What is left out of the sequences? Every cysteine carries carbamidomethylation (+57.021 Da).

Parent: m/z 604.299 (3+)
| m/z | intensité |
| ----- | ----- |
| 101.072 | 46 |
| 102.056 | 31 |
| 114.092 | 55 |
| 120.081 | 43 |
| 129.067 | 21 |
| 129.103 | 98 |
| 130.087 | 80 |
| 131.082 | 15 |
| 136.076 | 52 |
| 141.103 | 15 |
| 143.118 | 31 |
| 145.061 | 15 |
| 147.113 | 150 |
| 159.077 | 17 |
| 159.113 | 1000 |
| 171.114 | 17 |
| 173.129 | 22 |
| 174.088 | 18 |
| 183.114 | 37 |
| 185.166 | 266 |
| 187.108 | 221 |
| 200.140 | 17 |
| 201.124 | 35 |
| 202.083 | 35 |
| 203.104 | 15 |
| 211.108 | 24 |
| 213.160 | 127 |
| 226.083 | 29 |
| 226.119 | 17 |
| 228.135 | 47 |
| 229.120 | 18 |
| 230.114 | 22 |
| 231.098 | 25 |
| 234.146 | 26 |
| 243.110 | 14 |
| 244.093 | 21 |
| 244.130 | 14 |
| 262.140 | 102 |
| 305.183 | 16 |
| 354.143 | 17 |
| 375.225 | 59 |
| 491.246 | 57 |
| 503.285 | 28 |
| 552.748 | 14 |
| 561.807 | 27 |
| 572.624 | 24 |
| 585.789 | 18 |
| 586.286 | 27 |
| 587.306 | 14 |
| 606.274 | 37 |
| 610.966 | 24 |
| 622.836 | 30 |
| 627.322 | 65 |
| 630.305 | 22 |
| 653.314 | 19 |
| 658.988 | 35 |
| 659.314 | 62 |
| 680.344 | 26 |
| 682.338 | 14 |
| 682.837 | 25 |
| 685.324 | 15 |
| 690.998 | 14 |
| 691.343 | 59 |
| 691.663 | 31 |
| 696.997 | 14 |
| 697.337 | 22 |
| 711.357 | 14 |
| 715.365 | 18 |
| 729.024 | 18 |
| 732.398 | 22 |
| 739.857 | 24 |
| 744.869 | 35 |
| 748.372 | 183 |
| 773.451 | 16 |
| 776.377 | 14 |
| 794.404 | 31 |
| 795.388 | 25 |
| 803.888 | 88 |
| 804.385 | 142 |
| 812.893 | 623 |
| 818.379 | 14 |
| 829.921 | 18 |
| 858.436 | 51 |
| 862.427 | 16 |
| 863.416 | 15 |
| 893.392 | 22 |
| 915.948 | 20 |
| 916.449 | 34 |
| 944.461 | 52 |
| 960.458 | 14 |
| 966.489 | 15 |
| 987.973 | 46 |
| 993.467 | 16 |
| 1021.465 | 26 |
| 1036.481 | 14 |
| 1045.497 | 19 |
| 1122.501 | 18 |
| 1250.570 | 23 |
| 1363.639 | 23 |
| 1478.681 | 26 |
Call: SVENQMRYAQTQLDK (very high, 99%)
Mods: none; Bonds covered: 12 of 14; Neutral mass: 1809.875 Da; Residues the ladder does not order: Y8-A9, Q10-T11
Fragment annotation:
imm Q 101.072
imm E 102.056
y1-H2O 129.103
y1-NH3 130.087
imm Y 136.076
y1 147.113
a2 159.113
b2 187.108
int(VE-CO) 201.124
int(VE-H2O) 211.108
int(EN-H2O) 226.083
int(VE) 229.120
int(QT) 230.114
int(NQ) 243.110
int(EN) 244.093
y2-H2O 244.130
y2 262.140
y3 375.225
y4 503.285
y9++ 561.807
y5-NH3 587.306
y10++ 627.322
y11-H2O++ 682.338
y11-NH3++ 682.837
y11++ 691.343
y6-NH3 715.365
y6 732.398
y12-NH3++ 739.857
y12++ 748.372
y13-H2O++ 803.888
y13-NH3++ 804.385
y13++ 812.893
y14++ 862.427
y8 966.489

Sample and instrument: This sample is of Homo sapiens origin. Sample conditions: material: colorectal tissue, microdissected cells (FFPE); clinical group: adenoma. Digestion protease: trypsin. Fragmentation mode: HCD.